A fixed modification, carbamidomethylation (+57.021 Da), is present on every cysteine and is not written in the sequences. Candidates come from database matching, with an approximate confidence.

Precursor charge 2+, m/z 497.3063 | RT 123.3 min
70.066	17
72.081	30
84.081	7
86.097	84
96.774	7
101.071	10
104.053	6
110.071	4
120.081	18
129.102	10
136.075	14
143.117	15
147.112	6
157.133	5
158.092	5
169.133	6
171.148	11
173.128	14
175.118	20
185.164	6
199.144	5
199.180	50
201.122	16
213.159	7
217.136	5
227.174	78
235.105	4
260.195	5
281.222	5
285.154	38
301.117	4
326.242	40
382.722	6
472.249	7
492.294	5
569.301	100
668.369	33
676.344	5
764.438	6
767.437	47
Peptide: LLVVPPAER
P(correct): 0.99
Modified residues: none | Formula: C46H80N12O12 | Calculated monoisotopic mass: 992.6019 Da | Mass error: -3.8 ppm | Bonds covered: 5 of 8 | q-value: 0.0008
Annotated peaks: 175.118: y1+ +R, 472.249: y4+ +PAE, 569.301: y5+ +P, 285.154: y5++, 668.369: y6+ +V, 767.437: y7+ +V, 227.174: b2+ +LL, 326.242: b3+ +V, 158.092: y1-NH3+, 199.180: a2+, 171.148: int. VV-CO, 185.164: int. LV-CO, 199.144: int. VV, 213.159: int. LV, 70.066: imm P, 72.081: imm V, 86.097: imm L/I

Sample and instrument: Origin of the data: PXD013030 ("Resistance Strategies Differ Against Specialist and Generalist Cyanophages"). Sample conditions: organism: Synechococcus; treatment: cyanophage infection. Proteolysis was carried out with trypsin. Mass spectrometer: Q Exactive. Fragmentation method: HCD.